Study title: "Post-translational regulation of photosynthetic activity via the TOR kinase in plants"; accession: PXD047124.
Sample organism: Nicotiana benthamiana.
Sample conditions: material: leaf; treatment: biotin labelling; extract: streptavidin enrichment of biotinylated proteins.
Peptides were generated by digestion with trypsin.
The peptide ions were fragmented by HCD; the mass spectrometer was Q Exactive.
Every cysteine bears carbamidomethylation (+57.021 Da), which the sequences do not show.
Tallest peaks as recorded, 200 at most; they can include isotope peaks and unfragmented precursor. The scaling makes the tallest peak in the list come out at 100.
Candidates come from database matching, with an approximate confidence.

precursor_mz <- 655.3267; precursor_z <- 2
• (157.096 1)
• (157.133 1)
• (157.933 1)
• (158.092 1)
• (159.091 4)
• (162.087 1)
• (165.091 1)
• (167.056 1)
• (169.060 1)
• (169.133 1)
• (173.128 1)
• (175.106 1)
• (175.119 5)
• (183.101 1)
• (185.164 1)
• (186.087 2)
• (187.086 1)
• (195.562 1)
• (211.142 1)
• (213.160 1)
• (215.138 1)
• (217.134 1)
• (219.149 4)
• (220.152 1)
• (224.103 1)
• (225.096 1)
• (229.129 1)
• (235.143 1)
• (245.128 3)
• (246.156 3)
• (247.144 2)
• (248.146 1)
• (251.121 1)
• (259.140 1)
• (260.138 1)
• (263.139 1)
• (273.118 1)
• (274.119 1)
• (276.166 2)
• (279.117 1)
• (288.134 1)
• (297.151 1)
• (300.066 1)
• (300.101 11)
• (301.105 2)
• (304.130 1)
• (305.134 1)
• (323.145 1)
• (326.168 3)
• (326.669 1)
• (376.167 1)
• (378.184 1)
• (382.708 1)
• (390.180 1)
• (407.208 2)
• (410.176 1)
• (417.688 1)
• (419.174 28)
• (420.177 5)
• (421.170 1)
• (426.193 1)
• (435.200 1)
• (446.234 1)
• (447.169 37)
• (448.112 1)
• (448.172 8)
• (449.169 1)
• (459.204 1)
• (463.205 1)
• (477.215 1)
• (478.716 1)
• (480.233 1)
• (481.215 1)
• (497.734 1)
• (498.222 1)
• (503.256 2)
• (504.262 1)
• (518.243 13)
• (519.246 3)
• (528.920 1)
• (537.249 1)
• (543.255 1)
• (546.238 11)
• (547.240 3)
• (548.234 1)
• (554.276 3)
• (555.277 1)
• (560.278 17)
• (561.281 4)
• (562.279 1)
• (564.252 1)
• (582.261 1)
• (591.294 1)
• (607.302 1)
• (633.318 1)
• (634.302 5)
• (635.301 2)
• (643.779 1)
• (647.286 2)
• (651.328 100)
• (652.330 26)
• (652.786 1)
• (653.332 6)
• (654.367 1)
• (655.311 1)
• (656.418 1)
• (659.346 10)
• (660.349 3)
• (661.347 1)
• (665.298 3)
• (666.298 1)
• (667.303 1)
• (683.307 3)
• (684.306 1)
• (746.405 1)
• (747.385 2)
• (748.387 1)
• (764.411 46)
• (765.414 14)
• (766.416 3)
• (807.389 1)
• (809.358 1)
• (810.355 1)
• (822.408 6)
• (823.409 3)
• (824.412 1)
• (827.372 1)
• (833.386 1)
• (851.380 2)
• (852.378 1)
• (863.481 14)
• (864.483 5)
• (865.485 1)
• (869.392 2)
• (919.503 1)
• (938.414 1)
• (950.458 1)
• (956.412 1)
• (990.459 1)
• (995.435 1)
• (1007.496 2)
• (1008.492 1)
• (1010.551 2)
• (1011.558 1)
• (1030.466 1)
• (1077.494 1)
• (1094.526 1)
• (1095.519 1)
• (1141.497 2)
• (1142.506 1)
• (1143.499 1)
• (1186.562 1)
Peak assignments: 175.119 -> y_1; 276.166 -> y_2; 407.208 -> y_3; 554.276 -> y_4; 651.328 -> y_5; 326.168 -> y_5++; 764.411 -> y_6; 382.708 -> y_6++; 863.481 -> y_7; 1010.551 -> y_8; 169.060 -> b_2; 300.101 -> b_3; 447.169 -> b_4; 546.238 -> b_5; 158.092 -> y_1-NH3; 259.140 -> y_2-NH3; 390.180 -> y_3-NH3; 537.249 -> y_4-NH3; 633.318 -> y_5-H2O; 634.302 -> y_5-NH3; 746.405 -> y_6-H2O; 747.385 -> y_6-NH3; 591.294 -> y_10-NH3++; 419.174 -> a_4; 518.243 -> a_5; 185.164 -> int. VI-CO; 211.142 -> int. IP; 213.160 -> int. VI; 217.134 -> int. PF-CO; 219.149 -> int. FV-CO; 245.128 -> int. PF; 247.144 -> int. FV; 251.121 -> int. MF-CO; 279.117 -> int. MF; 376.167 -> int. PFM; 378.184 -> int. MFV; 477.215 -> int. PFMT; 220.152 -> int. FV-CO 13C; 248.146 -> int. FV 13C; 301.105 -> b_3 13C; 326.669 -> y_5++ 13C; 420.177 -> a_4 13C; 448.172 -> b_4 13C; 519.246 -> a_5 13C; 547.240 -> b_5 13C; 555.277 -> y_4 13C; 635.301 -> y_5-NH3 13C; 652.330 -> y_5 13C; 653.332 -> y_5 13C2; 748.387 -> y_6-NH3 13C; 765.414 -> y_6 13C; 766.416 -> y_6 13C2; 864.483 -> y_7 13C; 865.485 -> y_7 13C2; 1011.558 -> y_8 13C
Ranked matches: {"[-17.0265]-QGMFVIPFMTR": "99%"}
Mods: cyclisation to pyroglutamate on the N-terminus; Elemental formula: C61H92N14O14S2; Monoisotopic mass: 1308.6359 Da; Precursor error: +2.3 ppm; Share of listed intensity explained: 77%; Bonds covered: 9 of 10; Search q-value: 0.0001; Residues the ladder does not order: Q1-G2
Probably co-isolated: NAHSATTWSGQYVGGAEAR [z=3] - 186.087 -> b_2; 246.156 -> y_2; 323.145 -> b_3; 410.176 -> b_4; 446.234 -> y_4; 481.215 -> b_5; 503.256 -> y_5; 560.278 -> y_6; 582.261 -> b_6; 659.346 -> y_7; 683.307 -> b_7; 822.408 -> y_8; 869.392 -> b_8; 1007.496 -> y_10; 1094.526 -> y_11; 1141.497 -> b_11